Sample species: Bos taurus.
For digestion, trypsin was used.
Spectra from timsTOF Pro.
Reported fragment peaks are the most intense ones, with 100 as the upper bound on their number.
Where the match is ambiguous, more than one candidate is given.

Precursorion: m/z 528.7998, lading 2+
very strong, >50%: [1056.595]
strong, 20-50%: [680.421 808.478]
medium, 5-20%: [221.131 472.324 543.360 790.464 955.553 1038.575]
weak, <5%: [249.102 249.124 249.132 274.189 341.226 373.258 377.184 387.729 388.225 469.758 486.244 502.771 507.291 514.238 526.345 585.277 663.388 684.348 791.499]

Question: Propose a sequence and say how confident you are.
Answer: TFQHAVVVR
Conf.: near certain, 99%

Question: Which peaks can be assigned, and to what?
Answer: 221.13 is a_2+, 249.12 is b_2+, 274.19 is y_2+, 373.26 is y_3+, 377.18 is b_3+, 469.76 is y_8-NH3++, 472.32 is y_4+, 486.24 is a_4+, 514.24 is b_4+, 543.36 is y_5+, 585.28 is b_5+, 663.39 is y_6-NH3+, 680.42 is y_6+, 684.35 is b_6+, 808.48 is y_7+, 955.55 is y_8+, 1056.60 is parent+

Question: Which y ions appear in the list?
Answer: y2, y3, y4, y5, y6, y7 and y8.